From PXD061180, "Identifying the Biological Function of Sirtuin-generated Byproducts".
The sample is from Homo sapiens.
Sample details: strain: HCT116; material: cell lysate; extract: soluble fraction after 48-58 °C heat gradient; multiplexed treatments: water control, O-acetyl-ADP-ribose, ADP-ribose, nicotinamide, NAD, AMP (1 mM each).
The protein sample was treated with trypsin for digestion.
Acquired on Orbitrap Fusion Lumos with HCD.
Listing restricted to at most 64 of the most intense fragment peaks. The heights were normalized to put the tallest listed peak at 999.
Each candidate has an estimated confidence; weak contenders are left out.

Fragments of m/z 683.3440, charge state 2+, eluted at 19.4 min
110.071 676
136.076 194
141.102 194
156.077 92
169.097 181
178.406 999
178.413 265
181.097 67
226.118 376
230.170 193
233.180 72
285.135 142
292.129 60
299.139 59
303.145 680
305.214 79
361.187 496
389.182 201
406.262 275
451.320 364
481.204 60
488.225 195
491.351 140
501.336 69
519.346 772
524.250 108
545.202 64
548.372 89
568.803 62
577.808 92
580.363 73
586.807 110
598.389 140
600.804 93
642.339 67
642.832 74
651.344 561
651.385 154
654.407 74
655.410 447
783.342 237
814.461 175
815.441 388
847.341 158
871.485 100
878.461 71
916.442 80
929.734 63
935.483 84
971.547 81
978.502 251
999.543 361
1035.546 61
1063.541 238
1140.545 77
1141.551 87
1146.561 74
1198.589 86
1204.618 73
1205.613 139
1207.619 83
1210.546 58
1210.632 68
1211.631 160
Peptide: (tmtpro)-TIPM(ox)DGQHF
ID confidence: 98%
Modified residues: a TMTpro tag on the N-terminus and oxidation on M4; Formula: C54[13C]7H93N13[15N]2O18S; Mass error: +1.1 ppm; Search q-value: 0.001; Protein match: Aldehyde dehydrogenase X, mitochondrial (ALDH1B1, P30837); Residues: 160-168; Neutral mass: 1364.673 Da; Specificity: one end was not made by the enzyme; Residues the ladder does not order: P3-D5
Ion assignments: 110.07: imm(H), 285.14: y2-H2O, 303.15: y2, 305.21: intact tag, 406.26: b1, 488.23: y4, 491.35: a2, 501.34: b2-H2O, 519.35: b2, 545.20: internal PM(ox)DGQ, 598.39: b3-H2O, 600.80: b8^2, 651.34: prec-CH4SO^2, 783.34: y7-CH4SO, 814.46: b5-CH4SO, 847.34: y7, 871.49: b6-CH4SO, 878.46: b5, 935.48: b6, 999.54: b7-CH4SO, 1035.55: a7, 1063.54: b7